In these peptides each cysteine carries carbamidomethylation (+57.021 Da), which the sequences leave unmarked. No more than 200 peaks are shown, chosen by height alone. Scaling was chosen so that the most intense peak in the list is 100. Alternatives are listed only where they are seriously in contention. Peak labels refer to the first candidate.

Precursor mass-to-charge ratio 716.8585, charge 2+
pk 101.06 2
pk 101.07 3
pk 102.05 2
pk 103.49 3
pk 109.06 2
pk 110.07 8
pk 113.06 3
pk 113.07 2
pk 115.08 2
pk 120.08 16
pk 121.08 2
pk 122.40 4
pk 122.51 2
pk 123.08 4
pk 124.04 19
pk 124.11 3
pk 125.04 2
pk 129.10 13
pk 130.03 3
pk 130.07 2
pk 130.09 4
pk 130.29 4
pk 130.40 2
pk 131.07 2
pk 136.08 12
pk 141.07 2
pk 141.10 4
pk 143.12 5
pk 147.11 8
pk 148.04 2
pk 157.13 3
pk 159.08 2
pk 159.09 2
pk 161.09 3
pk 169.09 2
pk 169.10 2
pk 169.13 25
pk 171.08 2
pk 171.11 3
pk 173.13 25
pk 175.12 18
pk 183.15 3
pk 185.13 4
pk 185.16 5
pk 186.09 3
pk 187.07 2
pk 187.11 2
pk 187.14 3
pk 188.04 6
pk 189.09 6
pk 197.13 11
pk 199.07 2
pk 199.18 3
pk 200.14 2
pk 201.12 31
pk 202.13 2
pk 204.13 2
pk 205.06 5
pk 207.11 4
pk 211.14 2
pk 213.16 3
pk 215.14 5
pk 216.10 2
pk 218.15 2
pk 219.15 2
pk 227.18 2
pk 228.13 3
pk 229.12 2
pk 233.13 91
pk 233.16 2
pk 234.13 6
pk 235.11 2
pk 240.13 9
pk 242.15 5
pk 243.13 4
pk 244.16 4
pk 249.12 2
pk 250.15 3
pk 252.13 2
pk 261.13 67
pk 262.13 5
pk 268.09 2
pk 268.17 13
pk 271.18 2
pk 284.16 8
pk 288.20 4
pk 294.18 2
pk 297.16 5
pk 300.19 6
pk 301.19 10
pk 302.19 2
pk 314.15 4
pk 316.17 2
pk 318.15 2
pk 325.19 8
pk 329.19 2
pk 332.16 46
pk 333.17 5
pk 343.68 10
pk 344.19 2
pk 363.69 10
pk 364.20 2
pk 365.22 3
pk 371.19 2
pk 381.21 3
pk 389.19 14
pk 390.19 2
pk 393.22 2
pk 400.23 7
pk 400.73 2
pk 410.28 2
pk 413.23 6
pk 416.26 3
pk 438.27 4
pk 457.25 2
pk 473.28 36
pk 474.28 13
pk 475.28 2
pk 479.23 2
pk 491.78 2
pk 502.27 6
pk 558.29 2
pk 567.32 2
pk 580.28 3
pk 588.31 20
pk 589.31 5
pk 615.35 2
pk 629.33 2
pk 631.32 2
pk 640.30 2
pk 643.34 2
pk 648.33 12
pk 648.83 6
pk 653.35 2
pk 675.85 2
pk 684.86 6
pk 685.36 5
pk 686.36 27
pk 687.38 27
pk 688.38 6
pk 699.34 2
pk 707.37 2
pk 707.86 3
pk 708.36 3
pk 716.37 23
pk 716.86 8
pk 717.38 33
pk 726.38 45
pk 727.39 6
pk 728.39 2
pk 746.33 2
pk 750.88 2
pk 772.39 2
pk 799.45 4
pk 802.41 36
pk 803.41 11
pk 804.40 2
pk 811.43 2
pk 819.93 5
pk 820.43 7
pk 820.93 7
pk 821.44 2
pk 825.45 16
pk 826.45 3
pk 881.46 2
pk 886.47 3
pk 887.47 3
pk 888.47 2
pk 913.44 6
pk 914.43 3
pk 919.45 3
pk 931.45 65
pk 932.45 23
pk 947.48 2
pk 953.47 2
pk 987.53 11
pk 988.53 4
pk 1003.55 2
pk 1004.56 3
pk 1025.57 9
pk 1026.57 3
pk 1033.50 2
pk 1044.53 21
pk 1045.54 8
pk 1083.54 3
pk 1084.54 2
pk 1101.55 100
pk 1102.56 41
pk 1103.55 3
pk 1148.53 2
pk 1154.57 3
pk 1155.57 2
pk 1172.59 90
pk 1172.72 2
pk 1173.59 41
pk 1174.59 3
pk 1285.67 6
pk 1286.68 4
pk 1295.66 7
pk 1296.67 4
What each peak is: 175.12 -> y1 +R | 288.20 -> y2 +I | 416.26 -> y4 +GA | 473.28 -> y5 +G | 588.31 -> y6 +N(+0.98) | 687.38 -> y7 +V | 802.41 -> y8 +D | 931.45 -> y9 +E | 1044.53 -> y10 +L | 1101.55 -> y11 +G | 1172.59 -> y12 +A | 1285.67 -> y13 +L | 643.34 -> y13(2+) | 261.13 -> b2 +M(+15.99)L | 332.16 -> b3 +A | 389.19 -> b4 +G | 502.27 -> b5 +L | 631.32 -> b6 +E | 746.33 -> b7 +D | 271.18 -> y2-NH3 | 913.44 -> y9-H2O | 1083.54 -> y11-H2O | 1154.57 -> y12-H2O | 197.13 -> b2-CH4SO | 268.17 -> b3-CH4SO | 314.15 -> b3-H2O | 325.19 -> b4-CH4SO | 438.27 -> b5-CH4SO | 233.13 -> a2 | 474.28 -> a5 | 684.86 -> prec-CH4SO(2+) | 143.12 -> internal GL-CO | 157.13 -> internal LA-CO | 171.11 -> internal GL | 185.13 -> internal LA | 186.09 -> internal GGA | 215.14 -> internal LE-CO | 242.15 -> internal LAG | 243.13 -> internal LE | 371.19 -> internal AGLE | 102.05 -> imm. E | 234.13 -> a2 isotope | 262.13 -> b2 isotope | 333.17 -> b3 isotope | 390.19 -> b4 isotope | 475.28 -> a5 isotope | 589.31 -> y6 isotope | 685.36 -> prec-CH4SO(2+) isotope | 688.38 -> y7 isotope | 803.41 -> y8 isotope | 804.40 -> y8 2nd isotope | 932.45 -> y9 isotope | 1045.54 -> y10 isotope | 1102.56 -> y11 isotope | 1103.55 -> y11 2nd isotope | 1155.57 -> y12-H2O isotope | 1173.59 -> y12 isotope | 1174.59 -> y12 2nd isotope | 1286.68 -> y13 isotope
Top hit: M(+15.99)LAGLEDVN(+0.98)GGAIR (confidence 99%)
Elemental formula: C59H101N17O22S
Calculated monoisotopic mass: 1431.7028 Da
Error: -0.2 ppm
Explained intensity: 57%
Bond coverage: 12 of 13
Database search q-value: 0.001
Observed mass: 1431.702 Da

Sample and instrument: Proteins were proteolysed with trypsin. Acquisition details: instrument Orbitrap Exploris 480, fragmentation HCD.